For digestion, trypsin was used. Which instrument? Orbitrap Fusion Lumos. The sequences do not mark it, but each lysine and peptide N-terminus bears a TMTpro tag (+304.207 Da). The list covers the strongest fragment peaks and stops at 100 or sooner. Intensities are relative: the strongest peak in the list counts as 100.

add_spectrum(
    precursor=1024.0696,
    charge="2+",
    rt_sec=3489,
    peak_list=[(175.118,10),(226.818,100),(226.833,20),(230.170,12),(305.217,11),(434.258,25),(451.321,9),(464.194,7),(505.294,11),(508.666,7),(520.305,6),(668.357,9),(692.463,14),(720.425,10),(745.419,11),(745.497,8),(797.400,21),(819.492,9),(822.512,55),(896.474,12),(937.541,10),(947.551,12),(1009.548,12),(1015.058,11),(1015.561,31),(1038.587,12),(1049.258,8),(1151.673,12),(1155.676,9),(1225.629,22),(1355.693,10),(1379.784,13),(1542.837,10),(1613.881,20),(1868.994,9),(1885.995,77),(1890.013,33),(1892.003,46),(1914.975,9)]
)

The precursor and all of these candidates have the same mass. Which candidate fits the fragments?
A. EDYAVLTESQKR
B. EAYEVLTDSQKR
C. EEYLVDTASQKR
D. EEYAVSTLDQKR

B (EAYEVLTDSQKR).

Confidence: 0.99
Identified fragments: 175.118: y1 | 822.512: y4 | 937.541: y5 | 1038.587: y6 | 1151.673: y7 | 1379.784: y9 | 1542.837: y10 | 1613.881: y11 | 434.258: b1 | 505.294: b2 | 668.357: b3 | 797.400: b4 | 896.474: b5 | 1009.548: b6 | 1225.629: b8 | 1015.058: prec-18^2+ | 1015.561: prec-17^2+ | 305.217: whole tag